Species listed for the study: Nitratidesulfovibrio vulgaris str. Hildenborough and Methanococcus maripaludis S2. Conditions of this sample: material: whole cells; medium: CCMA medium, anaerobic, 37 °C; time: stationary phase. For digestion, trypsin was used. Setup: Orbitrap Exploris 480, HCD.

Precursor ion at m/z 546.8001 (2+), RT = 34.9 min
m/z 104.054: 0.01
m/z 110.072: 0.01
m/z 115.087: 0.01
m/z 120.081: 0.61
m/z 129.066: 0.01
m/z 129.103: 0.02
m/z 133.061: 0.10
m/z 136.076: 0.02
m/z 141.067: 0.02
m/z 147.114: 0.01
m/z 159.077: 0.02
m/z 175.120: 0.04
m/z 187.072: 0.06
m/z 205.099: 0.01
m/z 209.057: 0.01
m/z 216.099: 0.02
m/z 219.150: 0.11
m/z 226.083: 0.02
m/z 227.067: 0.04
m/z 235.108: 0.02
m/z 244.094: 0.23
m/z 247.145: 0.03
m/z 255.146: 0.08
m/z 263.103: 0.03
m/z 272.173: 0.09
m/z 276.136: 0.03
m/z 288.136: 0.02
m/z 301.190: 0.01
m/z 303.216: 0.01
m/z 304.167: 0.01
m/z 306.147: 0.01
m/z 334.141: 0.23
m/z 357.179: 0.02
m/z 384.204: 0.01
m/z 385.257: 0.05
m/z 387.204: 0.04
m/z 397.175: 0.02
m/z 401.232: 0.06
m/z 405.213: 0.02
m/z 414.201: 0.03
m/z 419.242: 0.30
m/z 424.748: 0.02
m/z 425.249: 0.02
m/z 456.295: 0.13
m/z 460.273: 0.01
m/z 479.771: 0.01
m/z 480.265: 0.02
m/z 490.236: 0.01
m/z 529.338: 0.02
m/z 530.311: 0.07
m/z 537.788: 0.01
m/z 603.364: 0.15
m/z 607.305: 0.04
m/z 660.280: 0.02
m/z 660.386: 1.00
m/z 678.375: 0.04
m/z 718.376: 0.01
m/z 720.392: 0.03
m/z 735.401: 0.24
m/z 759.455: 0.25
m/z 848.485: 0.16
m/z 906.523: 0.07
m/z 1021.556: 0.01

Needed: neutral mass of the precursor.
1091.586 Da, obtained as 2 × (m/z − 1.00728).

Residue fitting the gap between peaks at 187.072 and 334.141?
The difference is 147.069, which corresponds to phenylalanine (F), residue mass 147.068.

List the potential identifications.
ADFVGFALPR, probability 99%

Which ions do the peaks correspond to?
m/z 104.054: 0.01 ?
m/z 110.072: 0.01 ?
m/z 115.087: 0.01 ?
m/z 120.081: 0.61 Imm-F
m/z 129.066: 0.01 ?
m/z 129.103: 0.02 ?
m/z 133.061: 0.10 ?
m/z 136.076: 0.02 ?
m/z 141.067: 0.02 ?
m/z 147.114: 0.01 ?
m/z 159.077: 0.02 a2
m/z 175.120: 0.04 y1
m/z 187.072: 0.06 b2
m/z 205.099: 0.01 internal GF
m/z 209.057: 0.01 ?
m/z 216.099: 0.02 ?
m/z 219.150: 0.11 internal FV-CO
m/z 226.083: 0.02 ?
m/z 227.067: 0.04 ?
m/z 235.108: 0.02 internal DF-CO
m/z 244.094: 0.23 ?
m/z 247.145: 0.03 internal FV
m/z 255.146: 0.08 y2-NH3
m/z 263.103: 0.03 internal DF
m/z 272.173: 0.09 y2
m/z 276.136: 0.03 internal GFA
m/z 288.136: 0.02 ?
m/z 301.190: 0.01 ?
m/z 303.216: 0.01 ?
m/z 304.167: 0.01 internal FVG
m/z 306.147: 0.01 a3
m/z 334.141: 0.23 b3
m/z 357.179: 0.02 ?
m/z 384.204: 0.01 ?
m/z 385.257: 0.05 y3
m/z 387.204: 0.04 ?
m/z 397.175: 0.02 ?
m/z 401.232: 0.06 ?
m/z 405.213: 0.02 ?
m/z 414.201: 0.03 ?
m/z 419.242: 0.30 ?
m/z 424.748: 0.02 ?
m/z 425.249: 0.02 ?
m/z 456.295: 0.13 y4
m/z 460.273: 0.01 ?
m/z 479.771: 0.01 ?
m/z 480.265: 0.02 ?
m/z 490.236: 0.01 b5
m/z 529.338: 0.02 ?
m/z 530.311: 0.07 ?
m/z 537.788: 0.01 p-H2O²⁺
m/z 603.364: 0.15 y5
m/z 607.305: 0.04 ?
m/z 660.280: 0.02 ?
m/z 660.386: 1.00 y6
m/z 678.375: 0.04 ?
m/z 718.376: 0.01 ?
m/z 720.392: 0.03 ?
m/z 735.401: 0.24 ?
m/z 759.455: 0.25 y7
m/z 848.485: 0.16 ?
m/z 906.523: 0.07 y8
m/z 1021.556: 0.01 y9

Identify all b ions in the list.
b2, b3 and b5.